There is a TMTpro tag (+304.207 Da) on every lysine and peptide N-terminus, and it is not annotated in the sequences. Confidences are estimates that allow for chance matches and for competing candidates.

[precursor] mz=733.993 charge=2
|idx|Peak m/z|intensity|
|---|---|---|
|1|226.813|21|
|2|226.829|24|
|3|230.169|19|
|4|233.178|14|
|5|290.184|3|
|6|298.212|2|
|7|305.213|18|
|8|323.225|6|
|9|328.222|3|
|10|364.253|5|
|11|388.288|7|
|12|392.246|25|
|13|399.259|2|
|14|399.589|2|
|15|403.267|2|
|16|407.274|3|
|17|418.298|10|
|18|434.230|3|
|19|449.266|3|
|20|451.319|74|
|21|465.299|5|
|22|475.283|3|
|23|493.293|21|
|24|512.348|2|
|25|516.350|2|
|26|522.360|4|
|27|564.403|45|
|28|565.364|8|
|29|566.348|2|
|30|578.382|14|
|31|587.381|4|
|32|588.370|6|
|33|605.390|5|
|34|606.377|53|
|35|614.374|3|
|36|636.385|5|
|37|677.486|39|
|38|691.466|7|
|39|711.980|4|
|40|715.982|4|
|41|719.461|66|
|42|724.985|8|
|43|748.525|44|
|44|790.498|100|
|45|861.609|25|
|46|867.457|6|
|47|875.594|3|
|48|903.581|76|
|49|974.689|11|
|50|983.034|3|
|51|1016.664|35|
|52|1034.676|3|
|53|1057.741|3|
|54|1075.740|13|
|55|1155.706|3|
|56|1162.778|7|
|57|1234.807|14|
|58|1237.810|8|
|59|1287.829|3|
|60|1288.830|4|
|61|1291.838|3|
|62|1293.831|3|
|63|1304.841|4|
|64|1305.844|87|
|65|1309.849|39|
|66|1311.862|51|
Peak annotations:
int. LLA 298.212
whole tag 305.213
int. TLL 328.222
a1+ 364.253
b1+ 392.246
int. TLLA 399.259
y1+ 451.319
a2+ 465.299
b2-H2O+ 475.283
b2+ 493.293
y2+ 564.403
a3+ 578.382
b3-H2O+ 588.370
b3+ 606.377
y3+ 677.486
a4+ 691.466
b4+ 719.461
prec-H2O++ 724.985
y4+ 748.525
b5+ 790.498
y5+ 861.609
b6+ 903.581
y6+ 974.689
b7+ 1016.664
y7+ 1075.740
ID: STLLALLK
Estimated probability: 99%
Molecular formula: C56[13C]14H125N11[15N]4O17
Intensity explained: 63%
Backbone bonds with an ion: 7 of 7
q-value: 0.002
Neutral mass: 1465.971 Da
Order not fixed by the main ion series: none

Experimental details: The proteins were cleaved with trypsin. The instrument was Orbitrap Fusion Lumos.